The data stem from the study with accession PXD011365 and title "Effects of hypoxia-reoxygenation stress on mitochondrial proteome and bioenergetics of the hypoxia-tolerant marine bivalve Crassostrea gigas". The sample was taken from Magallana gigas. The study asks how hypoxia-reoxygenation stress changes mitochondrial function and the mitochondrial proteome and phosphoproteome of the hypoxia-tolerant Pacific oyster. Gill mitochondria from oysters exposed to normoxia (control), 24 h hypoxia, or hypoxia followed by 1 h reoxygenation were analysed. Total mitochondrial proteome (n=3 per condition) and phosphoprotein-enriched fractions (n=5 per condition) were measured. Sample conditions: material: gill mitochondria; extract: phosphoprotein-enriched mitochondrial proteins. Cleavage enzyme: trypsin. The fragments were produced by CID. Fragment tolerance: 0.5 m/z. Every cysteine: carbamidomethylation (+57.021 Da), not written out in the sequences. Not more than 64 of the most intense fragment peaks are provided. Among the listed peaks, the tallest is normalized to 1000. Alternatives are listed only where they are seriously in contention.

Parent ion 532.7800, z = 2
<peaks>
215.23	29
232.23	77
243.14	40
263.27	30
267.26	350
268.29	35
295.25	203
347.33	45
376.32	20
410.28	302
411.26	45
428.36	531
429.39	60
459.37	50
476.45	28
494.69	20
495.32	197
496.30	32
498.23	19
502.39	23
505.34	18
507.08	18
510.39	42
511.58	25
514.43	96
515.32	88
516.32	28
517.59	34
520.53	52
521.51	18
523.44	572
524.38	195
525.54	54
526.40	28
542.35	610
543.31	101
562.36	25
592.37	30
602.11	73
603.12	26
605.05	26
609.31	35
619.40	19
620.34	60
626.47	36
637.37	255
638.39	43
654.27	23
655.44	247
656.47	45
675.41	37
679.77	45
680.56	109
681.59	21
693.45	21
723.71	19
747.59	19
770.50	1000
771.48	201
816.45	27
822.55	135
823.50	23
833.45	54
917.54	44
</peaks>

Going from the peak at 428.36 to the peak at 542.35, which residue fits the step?
The residue mass of asparagine (N) is 114.04, which matches the gap of 113.99.

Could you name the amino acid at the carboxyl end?
Arginine, written R.

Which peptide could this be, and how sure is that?
FFDINPVGR, 99%

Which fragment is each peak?
232.23 is y2; 267.26 is a2; 295.25 is b2; 410.28 is b3; 428.36 is y4; 429.39 is y4 iso1; 459.37 is y8++; 495.32 is a4; 505.34 is b4-H2O; 542.35 is y5; 543.31 is y5 iso1; 619.40 is b5-H2O; 620.34 is b5-NH3; 637.37 is b5; 655.44 is y6; 656.47 is y6 iso1; 770.50 is y7; 771.48 is y7 iso1; 816.45 is b7-NH3; 833.45 is b7; 917.54 is y8

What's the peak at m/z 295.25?
Ion b2 is the peak at m/z 295.25: the first 2 residues (FF), charge 1+.

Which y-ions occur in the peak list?
y2, y4, y5, y6, y7 and y8.

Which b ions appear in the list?
b2, b3, b5 and b7.

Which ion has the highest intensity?
The peak at m/z 770.50 comes from y7, that is, the last 7 residues (DINPVGR), charge 1+.